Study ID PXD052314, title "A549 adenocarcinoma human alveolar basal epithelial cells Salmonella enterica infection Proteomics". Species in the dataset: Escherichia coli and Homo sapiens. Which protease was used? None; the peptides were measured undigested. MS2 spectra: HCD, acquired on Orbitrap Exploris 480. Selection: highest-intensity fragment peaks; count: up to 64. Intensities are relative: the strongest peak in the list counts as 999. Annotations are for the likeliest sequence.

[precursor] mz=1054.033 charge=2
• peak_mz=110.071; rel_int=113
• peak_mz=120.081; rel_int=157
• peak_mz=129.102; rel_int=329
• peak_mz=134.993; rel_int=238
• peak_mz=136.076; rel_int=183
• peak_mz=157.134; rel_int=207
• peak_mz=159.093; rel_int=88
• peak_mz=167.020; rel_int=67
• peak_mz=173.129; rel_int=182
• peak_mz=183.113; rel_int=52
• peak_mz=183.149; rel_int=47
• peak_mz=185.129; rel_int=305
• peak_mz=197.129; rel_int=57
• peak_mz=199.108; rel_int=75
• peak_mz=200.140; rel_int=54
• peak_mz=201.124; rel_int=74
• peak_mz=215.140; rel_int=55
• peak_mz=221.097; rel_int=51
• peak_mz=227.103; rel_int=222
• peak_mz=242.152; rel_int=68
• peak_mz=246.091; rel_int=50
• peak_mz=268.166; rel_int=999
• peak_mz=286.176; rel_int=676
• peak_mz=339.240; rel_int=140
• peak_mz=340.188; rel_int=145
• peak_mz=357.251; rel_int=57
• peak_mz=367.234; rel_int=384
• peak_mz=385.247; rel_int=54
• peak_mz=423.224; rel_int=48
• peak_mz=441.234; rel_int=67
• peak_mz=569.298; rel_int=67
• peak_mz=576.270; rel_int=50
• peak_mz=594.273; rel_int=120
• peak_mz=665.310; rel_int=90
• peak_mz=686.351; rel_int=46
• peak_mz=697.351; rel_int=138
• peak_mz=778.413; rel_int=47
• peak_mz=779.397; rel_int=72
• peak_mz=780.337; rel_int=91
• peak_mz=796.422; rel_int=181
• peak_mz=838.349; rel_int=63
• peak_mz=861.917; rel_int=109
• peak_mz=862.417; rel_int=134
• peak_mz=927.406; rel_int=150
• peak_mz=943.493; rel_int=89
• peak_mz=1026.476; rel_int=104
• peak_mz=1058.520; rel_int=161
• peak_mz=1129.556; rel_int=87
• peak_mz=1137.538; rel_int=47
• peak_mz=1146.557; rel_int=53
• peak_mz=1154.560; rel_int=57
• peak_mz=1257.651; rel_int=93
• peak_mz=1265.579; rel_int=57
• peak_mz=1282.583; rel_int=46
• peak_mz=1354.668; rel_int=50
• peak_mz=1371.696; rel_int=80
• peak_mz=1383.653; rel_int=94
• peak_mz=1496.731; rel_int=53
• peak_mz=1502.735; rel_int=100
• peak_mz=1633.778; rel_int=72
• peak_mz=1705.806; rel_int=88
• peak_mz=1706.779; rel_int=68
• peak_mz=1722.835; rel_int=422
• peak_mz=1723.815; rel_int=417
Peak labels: 268.166 [b3-18]; 286.176 [b3]; 1722.835 [y15]; 367.234 [b4-18]; 185.129 [b2]; 227.103 [internal PE]; 157.134 [a2]; 173.129 [internal TV-28]; 120.081 [immonium F]; 927.406 [y8]; 340.188 [internal PEL]; 697.351 [internal PELTQQ]; 862.417 [y15(2+) iso1]; 594.273 [y5]; 861.917 [y15(2+)]; 1026.476 [y9]; 1383.653 [y12]; 780.337 [y7]; 665.310 [y6]; 1705.806 [y15-17]; 199.108 [internal PE-28]; 201.124 [internal TV]; 441.234 [internal PELT]; 1265.579 [y11-17]; 197.129 [internal VP]; 357.251 [a4]; 215.140 [internal LT]; 385.247 [b4]; 200.140 [internal AK]; 1496.731 [y13]; 183.113 [internal TV-18]; 221.097 [y2]; 246.091 [internal NM]; 1282.583 [y11]
Leading candidate: ALTVPELTQQVFDAKNMMA
P(correct): 99%
Molecular formula: C92H151N23O29S2
Calculated mass: 2106.0489 Da
Backbone bonds with an ion: 12 of 18
Protein: Tubulin beta chain (TUBB, P07437)
Location: 283-301
Organism: Homo sapiens
Observed mass: 2106.051 Da
Residues the ladder does not order: A1-L2, P5-E6, K15-M17, M18-A19